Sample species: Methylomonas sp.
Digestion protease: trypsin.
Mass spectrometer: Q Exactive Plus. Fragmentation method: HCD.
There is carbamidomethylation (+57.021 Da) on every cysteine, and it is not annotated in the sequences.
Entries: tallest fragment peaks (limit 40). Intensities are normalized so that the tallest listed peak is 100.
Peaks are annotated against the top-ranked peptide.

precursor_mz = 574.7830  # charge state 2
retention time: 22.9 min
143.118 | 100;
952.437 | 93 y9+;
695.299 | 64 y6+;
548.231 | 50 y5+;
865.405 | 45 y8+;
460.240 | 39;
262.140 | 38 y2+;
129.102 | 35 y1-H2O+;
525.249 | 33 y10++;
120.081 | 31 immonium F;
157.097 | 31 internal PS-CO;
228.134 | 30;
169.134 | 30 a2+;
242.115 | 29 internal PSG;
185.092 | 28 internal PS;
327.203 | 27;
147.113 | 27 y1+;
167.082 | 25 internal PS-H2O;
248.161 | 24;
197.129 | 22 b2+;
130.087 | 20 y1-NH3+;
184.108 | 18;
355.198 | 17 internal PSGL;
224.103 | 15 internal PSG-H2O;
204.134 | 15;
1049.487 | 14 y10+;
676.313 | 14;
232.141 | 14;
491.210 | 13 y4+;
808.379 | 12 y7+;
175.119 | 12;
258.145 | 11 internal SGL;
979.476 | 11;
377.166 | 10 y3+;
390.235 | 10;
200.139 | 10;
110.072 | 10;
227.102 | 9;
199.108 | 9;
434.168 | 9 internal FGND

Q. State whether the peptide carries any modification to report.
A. Nope.

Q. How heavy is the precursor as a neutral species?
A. In daltons, 1147.551, from (m/z − 1.00728) × 2.

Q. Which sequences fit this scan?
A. VPSGLFGNDDK - 0.99

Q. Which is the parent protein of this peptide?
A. Probable cytosol aminopeptidase (pepA, A0ABY2CKS3, Methylomonas methanica), residues 386 to 396; the same sequence is also encoded elsewhere (other genes: 2).

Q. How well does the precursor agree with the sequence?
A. Against the calculated m/z of 574.7828, the error is +0.4 ppm.

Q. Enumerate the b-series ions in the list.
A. b2.